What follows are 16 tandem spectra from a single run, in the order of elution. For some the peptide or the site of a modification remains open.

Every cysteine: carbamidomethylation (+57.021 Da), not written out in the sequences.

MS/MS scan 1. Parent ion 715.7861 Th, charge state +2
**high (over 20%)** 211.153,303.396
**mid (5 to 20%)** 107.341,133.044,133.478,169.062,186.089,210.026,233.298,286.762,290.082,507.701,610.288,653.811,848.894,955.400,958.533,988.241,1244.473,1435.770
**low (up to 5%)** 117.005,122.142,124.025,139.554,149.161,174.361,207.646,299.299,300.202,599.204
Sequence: GQCEEDTDGYQK at M+1
Confidence: more likely than not
Also possible: none close
Ions assigned: 133.044 = imm(C(cam)); 169.062 = b2-NH3; 186.089 = b2; 610.288 = y5; 955.400 = y8; 1244.473 = y10

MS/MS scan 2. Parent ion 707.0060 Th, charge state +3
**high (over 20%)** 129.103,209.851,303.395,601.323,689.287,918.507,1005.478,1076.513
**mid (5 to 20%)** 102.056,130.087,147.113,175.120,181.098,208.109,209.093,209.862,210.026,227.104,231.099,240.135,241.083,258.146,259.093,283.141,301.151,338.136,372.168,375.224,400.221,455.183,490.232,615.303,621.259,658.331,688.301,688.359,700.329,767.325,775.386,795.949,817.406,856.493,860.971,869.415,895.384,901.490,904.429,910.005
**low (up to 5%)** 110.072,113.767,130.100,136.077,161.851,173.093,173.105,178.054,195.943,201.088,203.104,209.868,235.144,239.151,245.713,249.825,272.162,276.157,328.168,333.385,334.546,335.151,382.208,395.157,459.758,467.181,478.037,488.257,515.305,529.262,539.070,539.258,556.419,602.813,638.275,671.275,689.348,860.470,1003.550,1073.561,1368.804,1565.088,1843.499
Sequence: QPEEATEQKATESSPEVEK at M+2
Confidence: almost certain
Also possible: none close
PTMs: none | Chemical formula: C87H141N23O38 | Share of listed intensity explained: 38% | Bonds covered: 11 of 18
Ions assigned: 102.056 = imm(E); 129.103 = y1-H2O; 130.087 = y1-NH3; 147.113 = y1; 208.109 = b2-H2O; 209.093 = b2-NH3; 258.146 = y2-H2O; 276.157 = y2; 338.136 = b3-NH3; 375.224 = y3; 467.181 = b4-NH3; 601.323 = y5; 602.813 = y11^2; 638.275 = b6-H2O; 658.331 = y12-NH3^2; 688.359 = y6; 700.329 = prec-H2O^3; 767.325 = b7-H2O; 775.386 = y7; 817.406 = y15^2; 895.384 = b8-H2O; 904.429 = y8; 1005.478 = y9; 1076.513 = y10

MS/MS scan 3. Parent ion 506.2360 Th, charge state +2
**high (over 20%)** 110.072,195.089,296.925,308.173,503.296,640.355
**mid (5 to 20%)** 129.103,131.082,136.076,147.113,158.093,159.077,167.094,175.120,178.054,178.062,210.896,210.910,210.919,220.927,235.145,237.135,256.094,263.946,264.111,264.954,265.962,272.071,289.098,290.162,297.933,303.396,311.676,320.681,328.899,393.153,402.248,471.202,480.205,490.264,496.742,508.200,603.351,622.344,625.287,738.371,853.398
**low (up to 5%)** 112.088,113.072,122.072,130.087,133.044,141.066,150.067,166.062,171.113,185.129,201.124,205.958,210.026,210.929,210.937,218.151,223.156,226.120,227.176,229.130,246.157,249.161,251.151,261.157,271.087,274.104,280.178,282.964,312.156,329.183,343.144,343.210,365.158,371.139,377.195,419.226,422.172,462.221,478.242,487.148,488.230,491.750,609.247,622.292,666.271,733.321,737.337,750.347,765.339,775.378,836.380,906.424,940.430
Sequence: ASDLYDEAK
Confidence: highly likely
Also possible: none close
PTMs: none | Chemical formula: C43H66N10O18 | Share of listed intensity explained: 14% | Bonds covered: 7 of 8 | Protein's organism: Drosophila melanogaster
Ions assigned: 129.103 = y1-H2O; 130.087 = y1-NH3; 131.082 = a2; 136.076 = imm(Y); 141.066 = b2-H2O; 147.113 = y1; 159.077 = b2; 201.124 = y2-NH3; 218.151 = y2; 256.094 = b3-H2O; 274.104 = b3; 329.183 = y3-H2O; 462.221 = y4; 625.287 = y5; 738.371 = y6; 853.398 = y7; 940.430 = y8

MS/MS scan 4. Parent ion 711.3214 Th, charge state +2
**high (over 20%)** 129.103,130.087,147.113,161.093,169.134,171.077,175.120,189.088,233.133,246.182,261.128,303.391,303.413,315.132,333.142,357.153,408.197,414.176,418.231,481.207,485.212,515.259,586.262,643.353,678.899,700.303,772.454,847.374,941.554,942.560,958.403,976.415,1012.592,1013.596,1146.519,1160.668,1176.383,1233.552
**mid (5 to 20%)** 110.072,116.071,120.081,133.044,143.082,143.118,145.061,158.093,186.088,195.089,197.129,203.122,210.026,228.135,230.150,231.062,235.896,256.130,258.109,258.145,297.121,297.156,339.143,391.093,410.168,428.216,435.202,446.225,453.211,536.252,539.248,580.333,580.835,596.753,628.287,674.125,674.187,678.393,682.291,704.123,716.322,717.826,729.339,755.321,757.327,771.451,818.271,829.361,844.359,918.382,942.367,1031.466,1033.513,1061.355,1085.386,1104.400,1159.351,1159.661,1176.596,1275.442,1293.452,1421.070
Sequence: TSSGIEFNTAGHSN
Confidence: almost certain
Also possible: none close
PTMs: none | Chemical formula: C58H88N18O24 | Share of listed intensity explained: 31% | Bonds covered: 10 of 13 | Protein's organism: Drosophila melanogaster
Ions assigned: 110.072 = imm(H); 120.081 = imm(F); 161.093 = a2; 171.077 = b2-H2O; 189.088 = b2; 258.109 = b3-H2O; 258.145 = internal SGI; 315.132 = b4-H2O; 333.142 = b4; 339.143 = y3-H2O; 357.153 = y3; 414.176 = y4; 418.231 = a5; 428.216 = b5-H2O; 446.225 = b5; 485.212 = y5; 536.252 = y10-H2O^2; 586.262 = y6; 682.291 = y7-H2O; 700.303 = y7; 829.361 = y8-H2O; 847.374 = y8; 958.403 = y9-H2O; 976.415 = y9; 1146.519 = y11; 1233.552 = y12

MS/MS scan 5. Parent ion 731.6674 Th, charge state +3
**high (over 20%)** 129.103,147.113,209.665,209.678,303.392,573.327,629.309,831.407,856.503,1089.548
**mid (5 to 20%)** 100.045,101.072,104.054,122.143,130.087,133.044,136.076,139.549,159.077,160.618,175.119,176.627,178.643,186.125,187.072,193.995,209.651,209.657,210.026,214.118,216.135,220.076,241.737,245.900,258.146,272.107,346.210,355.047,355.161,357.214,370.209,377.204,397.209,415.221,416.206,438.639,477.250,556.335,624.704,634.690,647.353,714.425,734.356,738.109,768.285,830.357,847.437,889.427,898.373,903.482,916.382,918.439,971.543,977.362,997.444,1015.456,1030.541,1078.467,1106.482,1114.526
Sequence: MSAVSEHSSVVCSPEQMAQK at M+1
Confidence: highly likely
Also possible: none close
PTMs: only the fixed ones | Chemical formula: C88H146N26O33S3 | Share of listed intensity explained: 29% | Bonds covered: 9 of 19 | Protein's organism: Drosophila melanogaster
Ions assigned: 101.072 = imm(Q); 104.054 = imm(M); 129.103 = y1-H2O; 130.087 = y1-NH3; 133.044 = imm(C(cam)); 147.113 = y1; 258.146 = y2-NH3; 272.107 = b3-H2O; 346.210 = y3; 355.161 = internal PEQ; 416.206 = y7^2; 477.250 = y4; 734.356 = y6; 831.407 = y7; 898.373 = b9-H2O; 916.382 = b9; 918.439 = y8; 997.444 = b10-H2O; 1015.456 = b10; 1078.467 = y9; 1114.526 = b11

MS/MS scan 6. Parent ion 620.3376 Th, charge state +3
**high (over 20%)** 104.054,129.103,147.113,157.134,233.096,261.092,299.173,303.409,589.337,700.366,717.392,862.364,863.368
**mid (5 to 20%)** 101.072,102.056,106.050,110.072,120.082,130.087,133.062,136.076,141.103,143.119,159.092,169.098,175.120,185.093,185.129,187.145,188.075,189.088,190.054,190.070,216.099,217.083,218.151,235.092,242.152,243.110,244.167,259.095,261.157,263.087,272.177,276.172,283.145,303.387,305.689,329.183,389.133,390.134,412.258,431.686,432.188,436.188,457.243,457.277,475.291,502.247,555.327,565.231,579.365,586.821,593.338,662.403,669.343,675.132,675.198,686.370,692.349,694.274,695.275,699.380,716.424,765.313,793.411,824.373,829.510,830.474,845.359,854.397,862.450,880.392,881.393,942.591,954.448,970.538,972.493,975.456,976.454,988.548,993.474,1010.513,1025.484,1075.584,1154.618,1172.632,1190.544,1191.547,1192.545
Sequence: ALKQNMPSGTIQNTLNK at M+1
Confidence: almost certain
Also possible: none close
PTMs: none | Chemical formula: C78H136N24O26S | Share of listed intensity explained: 37% | Bonds covered: 11 of 16
Ions assigned: 101.072 = imm(Q); 104.054 = imm(M); 129.103 = y1-H2O; 130.087 = y1-NH3; 147.113 = y1; 157.134 = a2; 185.129 = b2; 261.157 = y2; 329.183 = internal NTL; 457.243 = internal TIQN; 457.277 = y4-H2O; 475.291 = y4; 502.247 = internal KQNM; 555.327 = b5; 586.821 = y11^2; 589.337 = y5; 669.343 = b6-NH3; 686.370 = b6; 699.380 = y6-H2O; 700.366 = y6-NH3; 717.392 = y6; 830.474 = y7; 970.538 = y9-H2O; 988.548 = y9; 1010.513 = b10-H2O; 1075.584 = y10; 1154.618 = y11-H2O; 1172.632 = y11

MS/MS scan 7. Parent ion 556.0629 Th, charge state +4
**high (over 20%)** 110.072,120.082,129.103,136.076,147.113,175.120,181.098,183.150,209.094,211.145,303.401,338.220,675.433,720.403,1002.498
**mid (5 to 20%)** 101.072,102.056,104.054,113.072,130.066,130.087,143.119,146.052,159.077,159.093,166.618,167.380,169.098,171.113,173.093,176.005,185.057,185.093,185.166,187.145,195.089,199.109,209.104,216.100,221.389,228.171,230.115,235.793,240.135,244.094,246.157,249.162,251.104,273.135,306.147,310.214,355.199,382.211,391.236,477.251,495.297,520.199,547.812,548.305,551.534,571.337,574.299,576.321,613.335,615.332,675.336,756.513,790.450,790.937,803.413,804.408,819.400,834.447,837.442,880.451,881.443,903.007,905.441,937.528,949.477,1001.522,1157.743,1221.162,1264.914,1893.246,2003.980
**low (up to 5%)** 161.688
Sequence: QTAVLQKENGTIFDKRPFK at M+1
Confidence: more likely than not
Also possible: QTAVLQKEN[+0.9840]GTIFDKRPFK - less likely
The extra dalton could be deamidation or an isotope peak.
Protein's organism: Drosophila melanogaster
Ions assigned under the best match: 101.072 = a1; 102.056 = imm(E); 120.082 = imm(F); 129.103 = y1-H2O; 130.087 = y1-NH3; 147.113 = y1; 230.115 = b2; 338.220 = y5^2; 382.211 = b4-H2O; 391.236 = y3; 495.297 = b5-H2O; 675.433 = y5; 790.450 = y6; 837.442 = b15^2; 937.528 = y7

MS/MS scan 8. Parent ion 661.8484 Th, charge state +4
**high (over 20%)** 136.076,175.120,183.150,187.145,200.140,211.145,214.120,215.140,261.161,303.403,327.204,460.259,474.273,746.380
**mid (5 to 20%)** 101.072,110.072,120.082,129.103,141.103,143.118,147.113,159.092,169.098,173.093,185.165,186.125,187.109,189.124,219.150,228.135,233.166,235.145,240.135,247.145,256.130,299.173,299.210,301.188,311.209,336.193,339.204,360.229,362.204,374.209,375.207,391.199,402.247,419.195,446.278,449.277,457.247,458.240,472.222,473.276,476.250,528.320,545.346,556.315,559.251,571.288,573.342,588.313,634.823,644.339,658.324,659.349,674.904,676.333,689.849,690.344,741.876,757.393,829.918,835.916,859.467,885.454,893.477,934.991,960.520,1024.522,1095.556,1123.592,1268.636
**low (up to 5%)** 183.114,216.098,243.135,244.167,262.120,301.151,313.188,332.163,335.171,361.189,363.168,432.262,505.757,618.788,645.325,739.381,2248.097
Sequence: VSSYPAAVPIYVQGGGHTISAADVQR at M+1
Confidence: highly likely
Also possible: none close
PTMs: none | Chemical formula: C117H183N33O37 | Share of listed intensity explained: 28% | Bonds covered: 12 of 25 | Protein's organism: Drosophila melanogaster
Ions assigned: 101.072 = imm(Q); 110.072 = imm(H); 136.076 = imm(Y); 169.098 = b2-H2O; 175.120 = y1; 187.109 = b2; 240.135 = internal PAA; 256.130 = b3-H2O; 332.163 = internal YPA; 339.204 = internal PAAV; 374.209 = internal PIY; 391.199 = internal YVQ; 402.247 = y3; 419.195 = b4-H2O; 473.276 = internal VPIY; 571.288 = y5-NH3; 588.313 = y5; 634.823 = y13^2; 658.324 = b7-H2O; 659.349 = y6; 676.333 = b7; 689.849 = y14-H2O^2; 690.344 = y14-NH3^2; 739.381 = y15-H2O^2; 746.380 = y7; 757.393 = b8-H2O; 829.918 = y16^2; 859.467 = y8; 934.991 = y18^2; 960.520 = y9; 1268.636 = y13

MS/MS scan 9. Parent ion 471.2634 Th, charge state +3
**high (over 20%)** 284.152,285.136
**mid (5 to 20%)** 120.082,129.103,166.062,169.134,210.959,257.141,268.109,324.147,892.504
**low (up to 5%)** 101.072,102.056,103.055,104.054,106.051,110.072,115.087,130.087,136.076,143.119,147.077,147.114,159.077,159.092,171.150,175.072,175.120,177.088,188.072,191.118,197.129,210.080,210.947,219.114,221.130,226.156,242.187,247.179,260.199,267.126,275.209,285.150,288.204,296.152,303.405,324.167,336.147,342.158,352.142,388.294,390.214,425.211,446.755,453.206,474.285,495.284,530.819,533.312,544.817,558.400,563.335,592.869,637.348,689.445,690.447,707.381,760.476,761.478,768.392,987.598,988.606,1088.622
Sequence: KGGTQHLGLPVFAS
Confidence: highly likely
Also possible: none close
PTMs: none | Chemical formula: C64H102N18O18 | Share of listed intensity explained: 14% | Bonds covered: 6 of 13 | Protein's organism: Drosophila melanogaster
Ions assigned: 101.072 = imm(Q); 106.051 = y1; 110.072 = imm(H); 120.082 = imm(F); 159.077 = y2-H2O; 177.088 = y2; 296.152 = b6-H2O^2; 390.214 = b8^2; 446.755 = b9^2; 495.284 = b10^2; 544.817 = b11^2; 892.504 = b9; 1088.622 = b11

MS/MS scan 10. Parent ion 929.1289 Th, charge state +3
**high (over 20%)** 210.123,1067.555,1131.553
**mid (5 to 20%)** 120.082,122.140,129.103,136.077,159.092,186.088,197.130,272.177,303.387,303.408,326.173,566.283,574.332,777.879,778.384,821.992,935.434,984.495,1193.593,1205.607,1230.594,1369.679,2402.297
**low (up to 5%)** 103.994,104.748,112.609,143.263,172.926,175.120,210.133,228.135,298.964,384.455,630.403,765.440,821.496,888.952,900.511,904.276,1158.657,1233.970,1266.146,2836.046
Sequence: KVGTFFTEATESANAVPVEVM[+15.9949]AENAR at M+1
Confidence: about even
Also possible: none close
Ions assigned: 120.082 = imm(F); 175.120 = y1; 326.173 = internal PVE; 566.283 = y10^2; 777.879 = b15^2; 778.384 = y15-H2O^2; 935.434 = y8; 1067.555 = y10-CH4SO; 1131.553 = y10; 1193.593 = b11-H2O; 1369.679 = b13

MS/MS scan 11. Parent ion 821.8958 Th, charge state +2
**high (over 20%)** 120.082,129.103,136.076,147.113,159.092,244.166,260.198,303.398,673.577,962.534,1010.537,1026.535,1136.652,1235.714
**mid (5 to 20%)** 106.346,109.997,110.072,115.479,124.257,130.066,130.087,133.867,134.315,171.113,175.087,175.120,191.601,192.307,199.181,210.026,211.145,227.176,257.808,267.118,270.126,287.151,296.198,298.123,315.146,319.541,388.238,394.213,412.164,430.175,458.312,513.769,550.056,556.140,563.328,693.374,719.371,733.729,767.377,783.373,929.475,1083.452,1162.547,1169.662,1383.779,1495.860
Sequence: QWDWPPAQIM[+15.9949]EPK at M+1
Confidence: almost certain
Also possible: none close
PTMs: oxidation on M10 | Chemical formula: C76H108N18O21S | Share of listed intensity explained: 31% | Bonds covered: 6 of 12 | Protein's organism: Drosophila melanogaster
Ions assigned: 129.103 = y1-H2O; 130.087 = y1-NH3; 147.113 = y1; 159.092 = imm(W); 244.166 = y2; 287.151 = a2; 298.123 = b2-NH3; 315.146 = b2; 394.213 = internal PPAQ; 412.164 = b3-H2O; 430.175 = b3; 513.769 = y9^2; 929.475 = y8; 962.534 = y9-CH4SO; 1026.535 = y9

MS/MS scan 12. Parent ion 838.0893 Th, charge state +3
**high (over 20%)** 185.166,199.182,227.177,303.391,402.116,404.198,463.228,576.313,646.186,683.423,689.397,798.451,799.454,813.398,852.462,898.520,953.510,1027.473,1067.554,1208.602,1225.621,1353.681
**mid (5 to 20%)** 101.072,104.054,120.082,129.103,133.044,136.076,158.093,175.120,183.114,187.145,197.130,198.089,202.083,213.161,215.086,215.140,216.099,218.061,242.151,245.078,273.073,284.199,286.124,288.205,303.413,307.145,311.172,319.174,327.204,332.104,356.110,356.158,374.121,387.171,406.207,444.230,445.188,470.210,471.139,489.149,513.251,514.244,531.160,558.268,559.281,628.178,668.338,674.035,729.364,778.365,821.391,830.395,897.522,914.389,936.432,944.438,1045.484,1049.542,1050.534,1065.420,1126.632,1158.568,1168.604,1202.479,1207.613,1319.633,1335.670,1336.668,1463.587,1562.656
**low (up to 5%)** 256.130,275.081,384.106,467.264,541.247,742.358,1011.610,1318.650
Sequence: ILGCNPSAMTLQGTNTYLLGSGSR at M+1
Confidence: almost certain
Also possible: none close
PTMs: only the fixed ones | Chemical formula: C105H175N31O36S2 | Share of listed intensity explained: 62% | Bonds covered: 20 of 23 | Protein's organism: Drosophila melanogaster
Ions assigned: 101.072 = imm(Q); 104.054 = imm(M); 133.044 = imm(C(cam)); 136.076 = imm(Y); 158.093 = y1-NH3; 175.120 = y1; 187.145 = internal TL-CO; 197.130 = internal TL-H2O; 198.089 = internal TN-H2O; 199.182 = a2; 202.083 = internal GSG; 215.140 = internal TL; 216.099 = internal TN; 218.061 = internal GC; 227.177 = b2; 242.151 = internal LQ; 256.130 = internal PSA; 275.081 = internal CN; 284.199 = b3; 319.174 = y3; 332.104 = internal GCN; 387.171 = internal PSAM; 406.207 = y4; 444.230 = b4; 445.188 = internal LGCN; 463.228 = y5; 541.247 = b5-NH3; 558.268 = b5; 559.281 = y6-NH3; 576.313 = y6; 668.338 = y13-H2O^2; 689.397 = y7; 742.358 = b7; 813.398 = b8; 852.462 = y8; 944.438 = b9; 953.510 = y9; 1027.473 = b10-H2O; 1045.484 = b10; 1049.542 = y10-H2O; 1050.534 = y10-NH3; 1067.554 = y10; 1158.568 = b11; 1168.604 = y11; 1207.613 = y12-H2O; 1208.602 = y12-NH3; 1225.621 = y12; 1335.670 = y13-H2O; 1336.668 = y13-H2O M+1; 1353.681 = y13

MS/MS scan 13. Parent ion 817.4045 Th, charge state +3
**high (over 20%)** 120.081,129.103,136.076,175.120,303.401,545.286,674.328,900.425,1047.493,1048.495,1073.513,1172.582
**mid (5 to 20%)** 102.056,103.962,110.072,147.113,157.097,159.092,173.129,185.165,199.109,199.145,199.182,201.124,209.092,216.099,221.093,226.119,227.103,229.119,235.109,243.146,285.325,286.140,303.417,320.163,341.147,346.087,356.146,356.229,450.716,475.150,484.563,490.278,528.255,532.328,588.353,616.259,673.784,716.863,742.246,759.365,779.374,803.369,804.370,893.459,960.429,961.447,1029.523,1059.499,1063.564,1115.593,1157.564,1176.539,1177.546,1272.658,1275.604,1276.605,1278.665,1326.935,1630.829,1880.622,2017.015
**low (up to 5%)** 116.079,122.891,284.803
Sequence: VGESQDKDTLVVEFPEEPSWR at M+3
Confidence: almost certain
Also possible: none close
PTMs: none | Chemical formula: C108H163N27O38 | Share of listed intensity explained: 57% | Bonds covered: 13 of 20
Ions assigned: 102.056 = imm(E); 120.081 = imm(F); 129.103 = a2; 157.097 = b2; 159.092 = imm(W); 175.120 = y1; 199.109 = internal PE-CO; 199.145 = internal VV; 201.124 = internal VE-CO; 209.092 = internal PE-H2O; 216.099 = internal SQ; 227.103 = internal PE; 229.119 = internal VE; 286.140 = b3; 356.146 = internal PEE; 450.716 = y7^2; 528.255 = y4-NH3; 545.286 = y4; 616.259 = b6; 674.328 = y5; 803.369 = y6; 804.370 = y6 M+1; 900.425 = y7; 960.429 = b9; 1047.493 = y8; 1048.495 = y8 M+1; 1073.513 = b10; 1172.582 = b11; 1176.539 = y9; 1177.546 = y9 M+1; 1275.604 = y10; 1276.605 = y10 M+1

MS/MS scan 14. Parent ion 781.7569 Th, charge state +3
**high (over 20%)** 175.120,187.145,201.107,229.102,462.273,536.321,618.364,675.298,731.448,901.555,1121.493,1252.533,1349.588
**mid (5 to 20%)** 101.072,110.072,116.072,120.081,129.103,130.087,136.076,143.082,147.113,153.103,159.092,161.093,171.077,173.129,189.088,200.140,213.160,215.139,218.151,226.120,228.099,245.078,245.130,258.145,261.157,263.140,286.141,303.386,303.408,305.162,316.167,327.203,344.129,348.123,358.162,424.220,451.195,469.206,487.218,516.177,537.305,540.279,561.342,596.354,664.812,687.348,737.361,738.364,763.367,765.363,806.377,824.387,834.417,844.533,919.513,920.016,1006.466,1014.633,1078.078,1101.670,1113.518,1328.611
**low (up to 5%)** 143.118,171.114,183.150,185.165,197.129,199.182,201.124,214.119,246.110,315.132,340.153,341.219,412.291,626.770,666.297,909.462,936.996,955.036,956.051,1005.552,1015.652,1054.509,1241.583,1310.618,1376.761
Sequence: STGSTAPREPEQSLGIIGVPFAK at M+1
Confidence: almost certain
Also possible: none close
PTMs: none | Chemical formula: C103H168N28O34 | Share of listed intensity explained: 37% | Bonds covered: 16 of 22 | Protein's organism: Drosophila melanogaster
Ions assigned: 101.072 = imm(Q); 120.081 = imm(F); 129.103 = y1-H2O; 130.087 = y1-NH3; 147.113 = y1; 161.093 = a2; 171.077 = b2-H2O; 189.088 = b2; 200.140 = y2-H2O; 201.124 = y2-NH3; 218.151 = y2; 228.099 = b3-H2O; 246.110 = b3; 258.145 = internal SLG; 315.132 = b4-H2O; 316.167 = internal PFA; 341.219 = internal GIIG; 462.273 = y4; 487.218 = b6-H2O; 561.342 = y5; 618.364 = y6; 664.812 = b13^2; 731.448 = y7; 737.361 = internal PREPEQ; 738.364 = internal PREPEQ M+1; 844.533 = y8; 901.555 = y9; 919.513 = y17^2; 920.016 = y17^2 M+1; 955.036 = y18^2; 1005.552 = y19^2; 1014.633 = y10; 1101.670 = y11; 1113.518 = b11; 1241.583 = b12; 1328.611 = b13

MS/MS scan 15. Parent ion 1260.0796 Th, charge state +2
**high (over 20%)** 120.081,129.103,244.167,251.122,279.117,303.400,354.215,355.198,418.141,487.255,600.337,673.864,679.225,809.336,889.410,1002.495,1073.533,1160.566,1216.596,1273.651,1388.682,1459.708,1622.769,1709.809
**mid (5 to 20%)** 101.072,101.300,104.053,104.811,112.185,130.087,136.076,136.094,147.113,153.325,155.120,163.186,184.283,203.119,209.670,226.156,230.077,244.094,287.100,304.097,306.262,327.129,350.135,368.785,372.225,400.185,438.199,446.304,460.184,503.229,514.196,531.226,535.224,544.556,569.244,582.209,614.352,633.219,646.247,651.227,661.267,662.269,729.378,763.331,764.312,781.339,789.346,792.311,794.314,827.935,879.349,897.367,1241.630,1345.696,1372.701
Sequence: FMMGDNISYADLSAICEIDQPK at M+1
Confidence: almost certain
Also possible: none close
PTMs: only the fixed ones | Chemical formula: C108H168N26O37S3 | Share of listed intensity explained: 65% | Bonds covered: 17 of 21
Ions assigned: 101.072 = imm(Q); 104.053 = imm(M); 120.081 = imm(F); 129.103 = y1-H2O; 130.087 = y1-NH3; 136.076 = imm(Y); 147.113 = y1; 226.156 = y2-H2O; 230.077 = internal DN; 244.094 = internal DQ; 244.167 = y2; 251.122 = a2; 279.117 = b2; 287.100 = internal GDN; 304.097 = internal MGD; 350.135 = internal YAD; 354.215 = y3-H2O; 355.198 = y3-NH3; 372.225 = y3; 400.185 = internal GDNI; 418.141 = internal MGDN; 487.255 = y4; 582.209 = b5; 600.337 = y5; 679.225 = b6-NH3; 729.378 = y6; 781.339 = a7; 792.311 = b7-NH3; 809.336 = b7; 879.349 = b8-NH3; 889.410 = y7; 1002.495 = y8; 1073.533 = y9; 1160.566 = y10; 1273.651 = y11; 1388.682 = y12; 1459.708 = y13; 1622.769 = y14; 1709.809 = y15

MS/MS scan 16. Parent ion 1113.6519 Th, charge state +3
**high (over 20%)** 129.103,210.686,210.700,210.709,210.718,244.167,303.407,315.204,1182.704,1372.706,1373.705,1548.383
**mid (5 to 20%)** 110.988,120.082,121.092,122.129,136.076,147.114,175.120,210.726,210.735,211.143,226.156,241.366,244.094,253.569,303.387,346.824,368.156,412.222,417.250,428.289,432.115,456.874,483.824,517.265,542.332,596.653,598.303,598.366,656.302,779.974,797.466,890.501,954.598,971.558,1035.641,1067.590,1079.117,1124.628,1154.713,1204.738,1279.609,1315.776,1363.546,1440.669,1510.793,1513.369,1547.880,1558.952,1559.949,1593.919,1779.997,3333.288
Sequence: TLINRPALGVFPGKEWPEKLHSVLLNIAPK at M+1
Confidence: highly likely
Also possible: none close
PTMs: none | Chemical formula: C157H253N41O39 | Share of listed intensity explained: 46% | Bonds covered: 12 of 29 | Protein's organism: Drosophila melanogaster
Ions assigned: 120.082 = imm(F); 129.103 = y1-H2O; 147.114 = y1; 226.156 = y2-H2O; 244.167 = y2; 315.204 = y3; 412.222 = internal PGKE; 417.250 = internal LGVF; 428.289 = y4; 542.332 = y5; 598.303 = internal PGKEW; 598.366 = b5; 779.974 = y14^2; 797.466 = b15^2; 890.501 = b16^2; 954.598 = y9; 1035.641 = b10; 1067.590 = b19^2; 1154.713 = a11; 1182.704 = b11; 1204.738 = y11; 1547.880 = b28^2; 1548.383 = b28^2 M+1; 1558.952 = y14; 1559.949 = y14 M+1; 1593.919 = b15; 1779.997 = b16

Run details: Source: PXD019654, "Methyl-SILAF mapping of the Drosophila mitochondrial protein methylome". Species of origin: Drosophila melanogaster. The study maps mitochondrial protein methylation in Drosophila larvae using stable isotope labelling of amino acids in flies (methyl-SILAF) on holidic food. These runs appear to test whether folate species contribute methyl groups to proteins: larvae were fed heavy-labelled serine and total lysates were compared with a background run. The enzyme used for digestion was trypsin. Fragmentation mode: HCD.